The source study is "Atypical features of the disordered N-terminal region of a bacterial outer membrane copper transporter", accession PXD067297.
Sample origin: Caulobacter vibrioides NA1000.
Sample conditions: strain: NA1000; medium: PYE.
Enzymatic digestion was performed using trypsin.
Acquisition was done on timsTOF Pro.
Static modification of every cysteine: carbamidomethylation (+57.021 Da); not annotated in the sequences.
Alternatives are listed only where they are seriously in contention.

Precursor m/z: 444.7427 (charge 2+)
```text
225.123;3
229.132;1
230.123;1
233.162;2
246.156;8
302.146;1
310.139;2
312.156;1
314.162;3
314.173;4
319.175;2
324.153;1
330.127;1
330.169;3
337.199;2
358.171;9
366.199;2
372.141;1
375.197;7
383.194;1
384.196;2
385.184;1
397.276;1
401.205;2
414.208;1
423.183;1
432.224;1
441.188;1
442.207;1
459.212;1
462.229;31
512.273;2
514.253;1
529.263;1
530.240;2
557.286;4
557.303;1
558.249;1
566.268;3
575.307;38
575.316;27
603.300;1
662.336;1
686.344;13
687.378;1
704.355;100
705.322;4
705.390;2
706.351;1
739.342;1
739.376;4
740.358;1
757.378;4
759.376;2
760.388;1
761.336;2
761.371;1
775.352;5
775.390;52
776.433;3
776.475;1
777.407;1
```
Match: LAELSEAR
Probability correct: 0.99
Modified residues: none; Mass error: -0.4 ppm; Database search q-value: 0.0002; Taxon: Caulobacter vibrioides; Observed mass: 887.471 Da; Order not fixed by the main ion series: A7-R8
Annotated peaks: y2 = 246.156 | y3 = 375.197 | y4 = 462.229 | y5 = 575.316 | y6 = 704.355 | y7 = 775.390 | b3 = 314.173 | y2-NH3 = 229.132 | y3-NH3 = 358.171 | y5-H2O = 557.303 | y6-H2O = 686.344 | y7-H2O = 757.378